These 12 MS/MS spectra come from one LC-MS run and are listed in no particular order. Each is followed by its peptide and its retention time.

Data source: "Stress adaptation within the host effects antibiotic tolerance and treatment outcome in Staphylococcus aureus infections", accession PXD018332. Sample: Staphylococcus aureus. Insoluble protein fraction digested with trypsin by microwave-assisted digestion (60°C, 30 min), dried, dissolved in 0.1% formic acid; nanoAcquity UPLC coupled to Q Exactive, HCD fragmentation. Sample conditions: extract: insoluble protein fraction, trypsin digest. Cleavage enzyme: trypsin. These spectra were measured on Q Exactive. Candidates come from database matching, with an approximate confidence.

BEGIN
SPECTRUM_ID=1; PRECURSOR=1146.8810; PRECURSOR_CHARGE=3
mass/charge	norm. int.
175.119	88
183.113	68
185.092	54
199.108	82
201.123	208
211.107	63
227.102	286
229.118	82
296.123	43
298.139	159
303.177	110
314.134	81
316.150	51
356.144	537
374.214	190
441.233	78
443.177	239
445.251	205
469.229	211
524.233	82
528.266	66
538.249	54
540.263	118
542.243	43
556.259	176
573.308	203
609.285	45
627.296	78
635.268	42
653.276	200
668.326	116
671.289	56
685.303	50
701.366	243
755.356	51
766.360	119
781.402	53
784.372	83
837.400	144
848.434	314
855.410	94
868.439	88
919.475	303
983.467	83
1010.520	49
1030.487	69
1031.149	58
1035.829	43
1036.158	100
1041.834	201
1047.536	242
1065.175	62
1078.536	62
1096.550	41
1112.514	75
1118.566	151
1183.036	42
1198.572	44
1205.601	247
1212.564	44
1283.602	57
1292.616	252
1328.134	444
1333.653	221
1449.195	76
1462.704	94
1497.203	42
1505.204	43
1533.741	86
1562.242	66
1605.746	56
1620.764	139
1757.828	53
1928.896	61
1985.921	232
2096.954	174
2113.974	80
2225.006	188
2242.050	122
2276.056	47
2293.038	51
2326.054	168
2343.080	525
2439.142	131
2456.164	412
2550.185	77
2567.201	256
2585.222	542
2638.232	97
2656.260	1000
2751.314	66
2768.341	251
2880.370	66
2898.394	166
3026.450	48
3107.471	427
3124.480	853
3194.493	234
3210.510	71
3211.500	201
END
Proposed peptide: EVSPEELAQLTQQGGNHSAEQSAQAFQQAAQR
Confidence: 0.99
Peak identities: y1 at 175.119; internal SP at 185.092; internal PE-28 at 199.108; a2 at 201.123; b2-18 at 211.107; internal PE at 227.102; b2 at 229.118; internal SPE-18 at 296.123; b3-18 at 298.139; y2 at 303.177; internal SPE at 314.134; b3 at 316.150; internal PEE at 356.144; y3 at 374.214; internal SPEE at 443.177; y4 at 445.251; internal PEEL at 469.229; b5-18 at 524.233; internal PEELA at 540.263; b5 at 542.243; y5 at 573.308; b6-18 at 653.276; internal PEELAQ at 668.326; b6 at 671.289; y6 at 701.366; b7-18 at 766.360; b7 at 784.372; b8-18 at 837.400; y7 at 848.434; b8 at 855.410; y8 at 919.475; b9 at 983.467; y29^3 at 1041.834; y9 at 1047.536; b10-18 at 1078.536; b10 at 1096.550; y21-18^2 at 1112.514; y10 at 1118.566; y11 at 1205.601; y24-18^2 at 1283.602; y24^2 at 1292.616; y25^2 at 1328.134; y12 at 1333.653; y27^2 at 1449.195; y13 at 1462.704; y28-17^2 at 1505.204; y14 at 1533.741; y29^2 at 1562.242; y30^2 at 1605.746; y15 at 1620.764; y16 at 1757.828; y18 at 1928.896; y19 at 1985.921; y20-17 at 2096.954; y20 at 2113.974; y21-17 at 2225.006; y21 at 2242.050; y22-17 at 2326.054; y22 at 2343.080; y23-17 at 2439.142; y23 at 2456.164; y24-17 at 2567.201; y25-17 at 2638.232; y26-17 at 2751.314; y26 at 2768.341; y27-17 at 2880.370; y28 at 3026.450; y30 at 3210.510; y30 isotope at 3211.500
Elution time: 55.4 minutes

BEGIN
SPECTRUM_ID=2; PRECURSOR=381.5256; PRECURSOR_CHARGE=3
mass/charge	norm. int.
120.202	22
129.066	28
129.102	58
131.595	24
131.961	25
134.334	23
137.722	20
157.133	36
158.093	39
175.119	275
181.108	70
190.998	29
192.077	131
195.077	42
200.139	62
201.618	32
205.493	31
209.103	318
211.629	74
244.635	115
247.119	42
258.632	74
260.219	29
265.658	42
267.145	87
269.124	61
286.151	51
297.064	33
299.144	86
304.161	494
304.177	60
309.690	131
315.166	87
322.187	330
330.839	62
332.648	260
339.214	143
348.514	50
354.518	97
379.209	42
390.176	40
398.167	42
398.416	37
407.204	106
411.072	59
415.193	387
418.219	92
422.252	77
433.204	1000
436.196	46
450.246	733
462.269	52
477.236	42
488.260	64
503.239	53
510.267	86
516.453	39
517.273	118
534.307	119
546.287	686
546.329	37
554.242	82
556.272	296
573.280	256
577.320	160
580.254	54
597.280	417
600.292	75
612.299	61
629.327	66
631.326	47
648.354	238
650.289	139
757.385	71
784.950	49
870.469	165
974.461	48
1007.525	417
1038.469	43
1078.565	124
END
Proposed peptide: AHLQM[Oxidation]LEER
Confidence: 0.99
Peak identities: y1-17 at 158.093; y1 at 175.119; a2 at 181.108; b2 at 209.103; y2-18 at 286.151; b5^2 at 299.144; y2 at 304.161; b3-18 at 304.177; b3 at 322.187; internal HLQ at 379.209; y3-18 at 415.193; a4 at 422.252; y3 at 433.204; b4 at 450.246; y4 at 546.287; b5-17 at 580.254; b5 at 597.280; y5-64 at 629.327; y6-64 at 757.385; y7-64 at 870.469; y8-64 at 1007.525
Elution time: 20.4 minutes

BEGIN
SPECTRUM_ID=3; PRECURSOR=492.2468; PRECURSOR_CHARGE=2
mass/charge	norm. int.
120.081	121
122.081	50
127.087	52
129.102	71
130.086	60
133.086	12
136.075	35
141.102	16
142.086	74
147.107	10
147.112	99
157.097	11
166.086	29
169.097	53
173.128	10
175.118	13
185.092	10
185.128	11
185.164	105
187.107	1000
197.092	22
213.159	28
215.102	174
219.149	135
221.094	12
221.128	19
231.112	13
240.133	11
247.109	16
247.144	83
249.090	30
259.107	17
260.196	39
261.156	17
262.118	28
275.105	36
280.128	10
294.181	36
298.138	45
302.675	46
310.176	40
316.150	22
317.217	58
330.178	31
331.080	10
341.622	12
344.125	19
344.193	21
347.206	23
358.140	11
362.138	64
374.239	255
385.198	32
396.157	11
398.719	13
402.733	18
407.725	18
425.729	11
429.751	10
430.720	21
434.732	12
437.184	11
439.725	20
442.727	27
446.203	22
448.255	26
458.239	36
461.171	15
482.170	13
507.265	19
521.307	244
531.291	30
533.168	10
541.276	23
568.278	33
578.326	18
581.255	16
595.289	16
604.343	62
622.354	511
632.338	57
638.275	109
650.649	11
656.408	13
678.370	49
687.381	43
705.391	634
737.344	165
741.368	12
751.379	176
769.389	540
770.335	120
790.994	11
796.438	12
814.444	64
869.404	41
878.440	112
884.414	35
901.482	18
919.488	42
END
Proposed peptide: DVM[Oxidation]TFGGLK
Confidence: 0.99
Peak identities: imm F at 120.081; y1-18 at 129.102; y1-17 at 130.086; y1 at 147.112; a2 at 187.107; b2-18 at 197.092; b2 at 215.102; internal M[Oxidation]T-28 at 221.094; internal VM[Oxidation] at 247.109; internal M[Oxidation]T at 249.090; y2 at 260.196; y5^2 at 261.156; internal FGG at 262.118; b3-64 at 298.138; y6-18^2 at 302.675; y3 at 317.217; b3-18 at 344.125; b3 at 362.138; y4 at 374.239; y7^2 at 385.198; internal M[Oxidation]TF at 396.157; y8-64^2 at 402.733; y8-18^2 at 425.729; y8^2 at 434.732; y5 at 521.307; y6-18 at 604.343; y6 at 622.354; y7-64 at 705.391; y7-18 at 751.379; y7 at 769.389
Elution time: 38.5 minutes

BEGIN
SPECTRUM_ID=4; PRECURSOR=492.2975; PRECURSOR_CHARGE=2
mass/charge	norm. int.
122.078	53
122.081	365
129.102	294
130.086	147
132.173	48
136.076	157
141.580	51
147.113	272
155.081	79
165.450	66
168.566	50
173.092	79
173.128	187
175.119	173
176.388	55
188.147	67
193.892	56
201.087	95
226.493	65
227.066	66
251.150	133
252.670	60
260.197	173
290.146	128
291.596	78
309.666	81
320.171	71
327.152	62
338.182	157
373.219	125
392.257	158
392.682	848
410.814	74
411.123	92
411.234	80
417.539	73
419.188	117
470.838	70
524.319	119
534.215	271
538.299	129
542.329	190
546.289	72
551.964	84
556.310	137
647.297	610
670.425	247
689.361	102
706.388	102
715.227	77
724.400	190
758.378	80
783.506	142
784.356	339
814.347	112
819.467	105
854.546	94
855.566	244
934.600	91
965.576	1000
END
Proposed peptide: EAIKNPAIK
Confidence: 0.99
Peak identities: y1-18 at 129.102; y1-17 at 130.086; y1 at 147.113; a2 at 173.092; b2 at 201.087; y2 at 260.197; y7^2 at 392.257; internal KNPA at 411.234; b5-18 at 538.299; y5 at 542.329; b5 at 556.310; y6 at 670.425; b7-18 at 706.388; b7 at 724.400; y7 at 783.506; b8-18 at 819.467; y8 at 854.546
Elution time: 20.3 minutes

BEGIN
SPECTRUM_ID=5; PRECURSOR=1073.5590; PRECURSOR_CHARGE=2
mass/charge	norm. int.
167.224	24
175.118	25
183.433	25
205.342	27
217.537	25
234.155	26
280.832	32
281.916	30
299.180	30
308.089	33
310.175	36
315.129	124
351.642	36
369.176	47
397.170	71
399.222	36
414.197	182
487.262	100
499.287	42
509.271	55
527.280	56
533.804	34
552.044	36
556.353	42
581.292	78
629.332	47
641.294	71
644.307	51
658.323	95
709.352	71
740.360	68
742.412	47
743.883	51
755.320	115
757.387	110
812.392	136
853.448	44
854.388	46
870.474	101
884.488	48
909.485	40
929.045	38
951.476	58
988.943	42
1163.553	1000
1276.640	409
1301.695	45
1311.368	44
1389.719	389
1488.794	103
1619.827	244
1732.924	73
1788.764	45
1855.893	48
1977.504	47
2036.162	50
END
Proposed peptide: QADVIMVLLPDEIQGDVYK
Confidence: 0.99
Peak identities: y2 at 310.175; b3 at 315.129; b4-17 at 397.170; internal ADVI at 399.222; b4 at 414.197; a5 at 499.287; b5-18 at 509.271; b5 at 527.280; y5 at 581.292; b6-17 at 641.294; b6 at 658.323; y6 at 709.352; b7-17 at 740.360; b7 at 757.387; b8-17 at 853.448; b8 at 870.474; y8 at 951.476; y10 at 1163.553; y11 at 1276.640; y12 at 1389.719; y13 at 1488.794; y14 at 1619.827; y15 at 1732.924
Elution time: 79.7 minutes

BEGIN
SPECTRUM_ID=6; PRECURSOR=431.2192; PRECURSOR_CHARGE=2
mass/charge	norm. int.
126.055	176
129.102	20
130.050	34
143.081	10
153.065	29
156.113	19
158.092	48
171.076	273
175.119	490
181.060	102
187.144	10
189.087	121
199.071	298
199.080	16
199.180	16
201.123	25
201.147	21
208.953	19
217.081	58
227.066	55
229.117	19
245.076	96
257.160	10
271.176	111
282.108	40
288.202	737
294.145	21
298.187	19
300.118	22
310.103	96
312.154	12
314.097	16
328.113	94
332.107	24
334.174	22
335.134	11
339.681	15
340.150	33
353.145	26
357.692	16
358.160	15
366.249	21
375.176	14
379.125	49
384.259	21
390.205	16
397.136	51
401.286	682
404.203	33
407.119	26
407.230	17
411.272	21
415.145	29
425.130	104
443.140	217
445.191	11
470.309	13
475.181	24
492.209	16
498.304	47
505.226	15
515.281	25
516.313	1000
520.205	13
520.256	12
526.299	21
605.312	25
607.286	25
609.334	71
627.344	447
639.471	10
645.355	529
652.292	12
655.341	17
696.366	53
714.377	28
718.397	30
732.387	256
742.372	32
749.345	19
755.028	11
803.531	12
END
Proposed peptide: ESEDLLR
Confidence: 0.99
Peak identities: y1-17 at 158.092; y1 at 175.119; a2 at 189.087; b2-18 at 199.071; internal DL-28 at 201.123; b2 at 217.081; internal ED-18 at 227.066; internal DL at 229.117; internal ED at 245.076; y2-17 at 271.176; y2 at 288.202; internal SED-18 at 314.097; b3-18 at 328.113; internal SED at 332.107; internal EDL-18 at 340.150; y6-18^2 at 357.692; internal EDL at 358.160; y3-17 at 384.259; y3 at 401.286; b4-18 at 443.140; internal SEDL at 445.191; y4-18 at 498.304; y4 at 516.313; y5-18 at 627.344; y5 at 645.355; y6-18 at 714.377; y6 at 732.387
Elution time: 27.6 minutes

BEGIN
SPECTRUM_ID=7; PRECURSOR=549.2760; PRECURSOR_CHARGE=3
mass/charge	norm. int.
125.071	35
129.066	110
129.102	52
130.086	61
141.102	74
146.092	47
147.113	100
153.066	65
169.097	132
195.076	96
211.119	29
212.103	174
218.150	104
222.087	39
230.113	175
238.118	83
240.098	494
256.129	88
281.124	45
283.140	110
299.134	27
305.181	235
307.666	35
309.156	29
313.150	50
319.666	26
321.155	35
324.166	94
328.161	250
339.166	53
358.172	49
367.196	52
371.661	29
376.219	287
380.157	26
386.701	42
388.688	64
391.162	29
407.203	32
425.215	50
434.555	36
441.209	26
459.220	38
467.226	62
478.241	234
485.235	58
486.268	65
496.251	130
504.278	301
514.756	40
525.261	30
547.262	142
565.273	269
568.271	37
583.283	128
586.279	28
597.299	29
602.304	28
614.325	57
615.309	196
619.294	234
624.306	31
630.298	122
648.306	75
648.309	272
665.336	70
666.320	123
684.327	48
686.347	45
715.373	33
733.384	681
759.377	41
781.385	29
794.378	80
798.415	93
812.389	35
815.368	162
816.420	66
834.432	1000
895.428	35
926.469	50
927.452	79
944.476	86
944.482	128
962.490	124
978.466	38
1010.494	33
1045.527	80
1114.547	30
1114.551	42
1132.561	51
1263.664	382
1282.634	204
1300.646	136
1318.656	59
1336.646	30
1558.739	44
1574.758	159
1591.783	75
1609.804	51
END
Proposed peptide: QQAPASTQTTQQASAK
Confidence: 0.99
Peak identities: y1-18 at 129.102; y1-17 at 130.086; internal AP-28 at 141.102; y1 at 147.113; internal AP at 169.097; internal TQ-18 at 212.103; y2 at 218.150; internal TQ at 230.113; internal PAS-18 at 238.118; b2-17 at 240.098; internal PAS at 256.129; y3 at 305.181; y6-18^2 at 307.666; b3 at 328.161; internal TQQ at 358.172; y7^2 at 367.196; y4 at 376.219; b4-18 at 407.203; b4 at 425.215; internal QTTQ at 459.220; b5-18 at 478.241; internal PASTQ at 485.235; y5-18 at 486.268; b5 at 496.251; y5 at 504.278; b6-18 at 565.273; b6 at 583.283; internal PASTQT at 586.279; y12-18^2 at 602.304; y6-18 at 614.325; y6-17 at 615.309; b7-18 at 666.320; b7 at 684.327; y14-18^2 at 686.347; y7-18 at 715.373; y7 at 733.384; y15^2 at 759.377; b8-18 at 794.378; b8 at 812.389; y8-18 at 816.420; y8 at 834.432; b9-18 at 895.428; y9-18 at 944.482; y9 at 962.490; y10-18 at 1045.527; y11-18 at 1132.561; y13-18 at 1300.646; y13 at 1318.656
Elution time: 14.8 minutes

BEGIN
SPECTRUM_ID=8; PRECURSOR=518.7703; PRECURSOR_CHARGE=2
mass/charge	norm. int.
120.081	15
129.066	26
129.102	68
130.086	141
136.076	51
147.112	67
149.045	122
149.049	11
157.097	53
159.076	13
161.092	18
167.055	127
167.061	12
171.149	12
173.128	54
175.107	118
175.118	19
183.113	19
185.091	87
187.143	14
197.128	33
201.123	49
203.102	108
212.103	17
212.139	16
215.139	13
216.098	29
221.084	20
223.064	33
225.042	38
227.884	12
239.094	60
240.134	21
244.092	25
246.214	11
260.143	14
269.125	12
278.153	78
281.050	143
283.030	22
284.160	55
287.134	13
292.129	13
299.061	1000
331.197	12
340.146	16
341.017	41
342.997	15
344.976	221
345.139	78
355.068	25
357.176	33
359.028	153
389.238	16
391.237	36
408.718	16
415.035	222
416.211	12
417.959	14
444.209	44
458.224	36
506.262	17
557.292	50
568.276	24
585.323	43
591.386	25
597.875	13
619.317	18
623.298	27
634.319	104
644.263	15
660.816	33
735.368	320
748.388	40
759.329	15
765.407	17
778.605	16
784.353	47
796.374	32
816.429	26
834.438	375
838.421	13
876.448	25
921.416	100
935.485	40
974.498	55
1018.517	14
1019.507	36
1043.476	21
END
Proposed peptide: TTVTNEIMK
Confidence: 0.99
Peak identities: y1-18 at 129.102; y1-17 at 130.086; y1 at 147.112; a2 at 175.107; b2-18 at 185.091; b2 at 203.102; y2-18 at 260.143; y2 at 278.153; b3-18 at 284.160; internal TNE at 345.139; internal NEI at 357.176; y3 at 391.237; y7-18^2 at 408.718; internal TVTN at 416.211; internal VTNE at 444.209; internal TNEI at 458.224; y5 at 634.319; y6 at 735.368; y7-18 at 816.429; y7 at 834.438; y8 at 935.485
Elution time: 30.6 minutes

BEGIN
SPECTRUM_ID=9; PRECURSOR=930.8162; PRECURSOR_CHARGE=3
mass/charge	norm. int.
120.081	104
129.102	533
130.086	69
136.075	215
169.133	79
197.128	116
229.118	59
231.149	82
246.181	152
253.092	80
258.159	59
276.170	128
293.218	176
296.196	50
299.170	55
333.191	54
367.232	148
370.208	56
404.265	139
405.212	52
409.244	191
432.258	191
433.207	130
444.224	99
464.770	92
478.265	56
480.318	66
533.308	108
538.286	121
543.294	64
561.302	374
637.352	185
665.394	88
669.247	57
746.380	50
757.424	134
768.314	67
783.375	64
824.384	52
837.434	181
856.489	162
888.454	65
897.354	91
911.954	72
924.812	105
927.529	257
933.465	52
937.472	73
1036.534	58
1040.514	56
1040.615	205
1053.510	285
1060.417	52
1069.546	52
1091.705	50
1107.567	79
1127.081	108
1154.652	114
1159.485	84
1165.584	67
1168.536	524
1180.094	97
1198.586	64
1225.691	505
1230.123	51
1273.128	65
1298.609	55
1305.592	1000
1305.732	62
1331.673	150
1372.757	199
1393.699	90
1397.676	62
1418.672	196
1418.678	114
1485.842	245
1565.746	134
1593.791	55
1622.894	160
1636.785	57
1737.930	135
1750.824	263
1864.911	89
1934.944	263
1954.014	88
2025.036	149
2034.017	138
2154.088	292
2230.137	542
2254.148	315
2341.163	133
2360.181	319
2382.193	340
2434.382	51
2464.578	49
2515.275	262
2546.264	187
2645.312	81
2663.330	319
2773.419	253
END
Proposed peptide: KFGVEPVVAINAFIHDTDAEVEYVK
Confidence: 0.99
Peak identities: imm F at 120.081; y1-18 at 129.102; y1-17 at 130.086; imm Y at 136.075; internal PV-28 at 169.133; internal PV at 197.128; internal VE at 229.118; y2 at 246.181; internal HD at 253.092; b2-18 at 258.159; b2 at 276.170; internal PVV at 296.196; internal AIN at 299.170; b3 at 333.191; internal PVVA at 367.232; b7-18^2 at 370.208; a4 at 404.265; y3 at 409.244; b4 at 432.258; internal FGVE at 433.207; internal PVVAI at 480.318; a5 at 533.308; y4 at 538.286; b5-18 at 543.294; b5 at 561.302; y5 at 637.352; b7 at 757.424; y13^2 at 783.375; y7 at 837.434; b8 at 856.489; precursor-18^3 at 924.812; b9 at 927.529; b10 at 1040.615; y9 at 1053.510; b21^2 at 1127.081; b11 at 1154.652; y10 at 1168.536; y21^2 at 1180.094; b12 at 1225.691; b23^2 at 1273.128; y11 at 1305.592; y24^2 at 1331.673; b13 at 1372.757; y12 at 1418.678; b14 at 1485.842; y13 at 1565.746; b15 at 1622.894; y14 at 1636.785; b16 at 1737.930; y15 at 1750.824; y17 at 1934.944; b18 at 1954.014; b19 at 2025.036; y18 at 2034.017; b20 at 2154.088; y20 at 2230.137; y21-18 at 2341.163; b22 at 2382.193; y23 at 2515.275; y24-17 at 2645.312
Elution time: 79.6 minutes

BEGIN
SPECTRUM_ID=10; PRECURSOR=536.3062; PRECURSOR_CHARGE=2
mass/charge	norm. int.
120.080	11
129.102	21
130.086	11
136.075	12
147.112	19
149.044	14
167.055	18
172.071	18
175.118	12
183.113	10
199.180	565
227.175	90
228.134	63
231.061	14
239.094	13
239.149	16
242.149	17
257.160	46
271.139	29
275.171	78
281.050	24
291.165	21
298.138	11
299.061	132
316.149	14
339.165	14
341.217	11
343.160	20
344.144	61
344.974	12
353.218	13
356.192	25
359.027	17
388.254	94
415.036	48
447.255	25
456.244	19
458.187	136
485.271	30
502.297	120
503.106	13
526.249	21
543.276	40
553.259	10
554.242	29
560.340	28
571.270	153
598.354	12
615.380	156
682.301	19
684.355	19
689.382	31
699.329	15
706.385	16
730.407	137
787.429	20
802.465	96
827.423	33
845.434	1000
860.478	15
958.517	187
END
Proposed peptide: LIDDINLQK
Confidence: 0.99
Peak identities: y1-18 at 129.102; y1-17 at 130.086; y1 at 147.112; a2 at 199.180; b2 at 227.175; internal IN at 228.134; internal DD at 231.061; internal LQ at 242.149; y2-18 at 257.160; y2 at 275.171; internal INL at 341.217; internal DIN at 343.160; internal IDD at 344.144; internal NLQ at 356.192; y3 at 388.254; internal DINL at 456.244; internal DDIN at 458.187; y4-17 at 485.271; y4 at 502.297; y5-17 at 598.354; y5 at 615.380; b6 at 684.355; y6 at 730.407; y7-18 at 827.423; y7 at 845.434; y8 at 958.517
Elution time: 42.0 minutes

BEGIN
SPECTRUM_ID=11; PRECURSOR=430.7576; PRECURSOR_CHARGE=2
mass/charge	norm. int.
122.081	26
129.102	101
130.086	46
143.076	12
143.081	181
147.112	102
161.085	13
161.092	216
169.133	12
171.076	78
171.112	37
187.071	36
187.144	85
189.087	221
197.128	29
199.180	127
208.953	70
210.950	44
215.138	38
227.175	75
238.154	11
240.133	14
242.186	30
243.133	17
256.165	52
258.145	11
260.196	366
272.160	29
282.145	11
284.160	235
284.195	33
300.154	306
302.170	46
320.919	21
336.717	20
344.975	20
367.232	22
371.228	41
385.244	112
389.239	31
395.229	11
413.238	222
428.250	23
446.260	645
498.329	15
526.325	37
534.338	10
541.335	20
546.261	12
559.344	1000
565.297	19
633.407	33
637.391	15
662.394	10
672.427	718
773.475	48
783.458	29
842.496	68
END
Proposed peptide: STIIGEIK
Confidence: 0.99
Peak identities: y1-18 at 129.102; y1-17 at 130.086; y1 at 147.112; a2 at 161.092; b2-18 at 171.076; internal IG at 171.112; internal GE at 187.071; internal TI-28 at 187.144; b2 at 189.087; internal TI-18 at 197.128; internal II-28 at 199.180; internal TI at 215.138; internal II at 227.175; y2-18 at 242.186; internal EI at 243.133; y2 at 260.196; internal IGE-18 at 282.145; b3-18 at 284.160; internal IIG at 284.195; internal IGE at 300.154; b3 at 302.170; y6^2 at 336.717; y3-18 at 371.228; internal TIIG at 385.244; y3 at 389.239; internal IIGE at 413.238; y4-18 at 428.250; y4 at 446.260; y5-18 at 541.335; y5 at 559.344; y6 at 672.427; y7 at 773.475
Elution time: 38.3 minutes

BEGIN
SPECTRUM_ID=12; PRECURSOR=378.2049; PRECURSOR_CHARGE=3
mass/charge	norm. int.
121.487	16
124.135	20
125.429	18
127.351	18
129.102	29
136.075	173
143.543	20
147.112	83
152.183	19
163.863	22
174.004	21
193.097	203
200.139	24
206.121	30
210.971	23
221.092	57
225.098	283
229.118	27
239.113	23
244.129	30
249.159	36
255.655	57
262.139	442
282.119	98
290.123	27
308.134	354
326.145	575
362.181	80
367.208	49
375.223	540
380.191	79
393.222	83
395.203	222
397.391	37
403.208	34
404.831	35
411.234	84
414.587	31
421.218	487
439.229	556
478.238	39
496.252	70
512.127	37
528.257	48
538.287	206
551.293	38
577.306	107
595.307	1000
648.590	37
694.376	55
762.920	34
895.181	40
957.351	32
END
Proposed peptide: SHTLVGYIDK
Confidence: 0.99
Peak identities: y1-18 at 129.102; imm Y at 136.075; y1 at 147.112; internal GY-28 at 193.097; internal GY at 221.092; b2 at 225.098; internal ID at 229.118; internal HT at 239.113; y2-18 at 244.129; y2 at 262.139; b3-18 at 308.134; b3 at 326.145; y3 at 375.223; a4 at 411.234; b4-18 at 421.218; b4 at 439.229; y4 at 538.287; b6-18 at 577.306; y5 at 595.307; y6 at 694.376
Elution time: 33.5 minutes